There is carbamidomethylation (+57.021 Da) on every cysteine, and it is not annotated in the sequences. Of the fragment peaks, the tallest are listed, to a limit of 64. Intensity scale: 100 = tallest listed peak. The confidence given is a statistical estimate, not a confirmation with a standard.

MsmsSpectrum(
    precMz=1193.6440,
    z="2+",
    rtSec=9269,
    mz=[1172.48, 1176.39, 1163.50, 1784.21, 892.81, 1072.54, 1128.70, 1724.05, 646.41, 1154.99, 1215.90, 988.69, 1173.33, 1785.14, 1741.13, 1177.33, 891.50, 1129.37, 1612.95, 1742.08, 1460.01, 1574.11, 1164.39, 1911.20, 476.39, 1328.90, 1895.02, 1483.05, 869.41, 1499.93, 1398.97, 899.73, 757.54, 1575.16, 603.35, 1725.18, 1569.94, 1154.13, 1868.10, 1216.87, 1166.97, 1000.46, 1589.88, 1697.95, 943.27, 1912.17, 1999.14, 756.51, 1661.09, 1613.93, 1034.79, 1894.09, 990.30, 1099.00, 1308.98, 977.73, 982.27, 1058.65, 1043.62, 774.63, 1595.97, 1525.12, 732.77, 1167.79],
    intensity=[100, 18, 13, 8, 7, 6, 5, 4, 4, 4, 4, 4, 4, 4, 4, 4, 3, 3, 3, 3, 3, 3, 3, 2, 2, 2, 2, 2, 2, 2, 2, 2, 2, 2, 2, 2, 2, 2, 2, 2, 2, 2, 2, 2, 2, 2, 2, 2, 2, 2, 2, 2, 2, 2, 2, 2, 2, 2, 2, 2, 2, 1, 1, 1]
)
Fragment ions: y4 476.39 | y6 646.41 | y7 774.63 | y9 988.69 | y11 1215.90 | y12 1328.90 | y13 1460.01 | y14 1574.11 | y16 1784.21 | y16++ 892.81 | y20++ 1072.54 | y21++ 1128.70 | b6 603.35 | b10 1058.65 | b13 1398.97 | b14 1499.93 | b15 1612.95 | b16 1741.13 | b18 1911.20 | y7-NH3 757.54 | b14-NH3 1483.05 | b16-NH3 1724.05 | y11 isotope 1216.87 | y14 isotope 1575.16 | b15 isotope 1613.93 | b16-NH3 isotope 1725.18 | b16 isotope 1742.08 | y16 isotope 1785.14 | b18 isotope 1912.17
Peptide matches:
1. (+43.01)-SLGSNTPINMIRATLQGLSELK - good
Chemical formula: C101H176N30O34S | Monoisotopic mass: 2385.2686 Da | Precursor mass error: +2.0 ppm | Explained intensity: 32% | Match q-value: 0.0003 | Protein: Small ribosomal subunit protein uS5 (rpsE, P21467) | Position in protein: 127-148 | Stretches of unproven order: G3-T6, P7-I8, R12-A13, G17-L18, S19-K22

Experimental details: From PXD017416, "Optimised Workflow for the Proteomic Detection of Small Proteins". The biological material was derived from Bacillus subtilis subsp. subtilis str. 168. Sample conditions: strain: 168 trp+; material: cells; extract: Lys-C digest; method: LTQ Orbitrap Elite, CID. Dissociation method: CID. Low-resolution MS/MS; allow 0.5 m/z on fragment masses.